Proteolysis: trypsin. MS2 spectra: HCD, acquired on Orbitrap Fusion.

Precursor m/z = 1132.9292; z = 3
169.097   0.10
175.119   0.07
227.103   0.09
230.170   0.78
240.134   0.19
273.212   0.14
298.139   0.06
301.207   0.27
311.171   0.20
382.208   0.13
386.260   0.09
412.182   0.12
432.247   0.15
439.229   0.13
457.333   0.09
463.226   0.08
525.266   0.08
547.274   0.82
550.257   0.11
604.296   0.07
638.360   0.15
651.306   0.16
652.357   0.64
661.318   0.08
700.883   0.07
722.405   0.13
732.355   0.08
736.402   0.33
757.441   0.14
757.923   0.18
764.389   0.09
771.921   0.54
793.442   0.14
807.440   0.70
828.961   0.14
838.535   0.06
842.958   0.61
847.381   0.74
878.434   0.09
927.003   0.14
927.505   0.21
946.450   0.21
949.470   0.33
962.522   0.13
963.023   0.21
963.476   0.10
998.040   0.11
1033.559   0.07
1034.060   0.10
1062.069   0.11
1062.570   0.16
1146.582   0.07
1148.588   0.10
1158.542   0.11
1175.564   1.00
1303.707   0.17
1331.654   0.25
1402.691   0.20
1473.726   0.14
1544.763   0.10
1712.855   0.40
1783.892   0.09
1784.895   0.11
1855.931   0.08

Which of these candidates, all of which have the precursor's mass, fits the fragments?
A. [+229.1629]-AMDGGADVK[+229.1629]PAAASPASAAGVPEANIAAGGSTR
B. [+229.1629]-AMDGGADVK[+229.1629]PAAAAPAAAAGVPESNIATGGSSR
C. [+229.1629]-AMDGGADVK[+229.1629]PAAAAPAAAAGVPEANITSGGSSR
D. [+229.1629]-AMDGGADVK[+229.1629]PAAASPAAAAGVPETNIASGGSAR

Best fit: C

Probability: 0.99
Assignments:
y1	175.119
y5	463.226
y6	550.257
y7	651.306
y8	764.389
y9	878.434
y10	949.470
y12	1175.564
y14	1331.654
y15	1402.691
y16	1473.726
y17	1544.763
y19	1712.855
y20	1783.892
b1	301.207
b2	432.247
b3	547.274
b4	604.296
b5	661.318
b6	732.355
b7	847.381
b8	946.450
b9	1303.707
b9 2+	652.357
b10 2+	700.883
b11 2+	736.402
b12 2+	771.921
b13 2+	807.440
b14 2+	842.958
b16 2+	927.003
b17 2+	962.522
b18 2+	998.040
b19 2+	1033.559
b20 2+	1062.069
y12-NH3	1158.542
a1	273.212
int PA	169.097
int PE	227.103
int PAA	240.134
int PEA	298.139
int PAAA	311.171
int PAAAA	382.208
int PEAN	412.182
int PAAAAG	439.229
int VK[+229.1629]	457.333
int PEANI	525.266
intact tag	230.170
b16 2+ M+1	927.505
b17 2+ M+1	963.023
b19 2+ M+1	1034.060
b20 2+ M+1	1062.570
y20 M+1	1784.895